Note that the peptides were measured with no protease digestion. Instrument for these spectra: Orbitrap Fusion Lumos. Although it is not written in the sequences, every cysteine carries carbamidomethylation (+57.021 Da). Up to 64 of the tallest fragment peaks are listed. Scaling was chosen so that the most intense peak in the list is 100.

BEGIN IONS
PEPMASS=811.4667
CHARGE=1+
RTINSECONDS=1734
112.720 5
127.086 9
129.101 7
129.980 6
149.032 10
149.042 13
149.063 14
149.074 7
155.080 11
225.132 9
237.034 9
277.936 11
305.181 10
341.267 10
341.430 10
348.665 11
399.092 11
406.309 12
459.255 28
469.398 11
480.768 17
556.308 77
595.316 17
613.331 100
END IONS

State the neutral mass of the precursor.
By the relation M = (m/z − 1.00728) × 1, M is 810.459 Da.

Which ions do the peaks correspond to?
127.086 (int(GP-CO)), 129.101 (y1-H2O), 155.080 (int(GP)), 305.181 (y3), 459.255 (y5), 556.308 (y6), 595.316 (y7-H2O), 613.331 (y7)

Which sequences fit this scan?
VVGPPGTGK
Conf.: 0.99
Other candidates: none close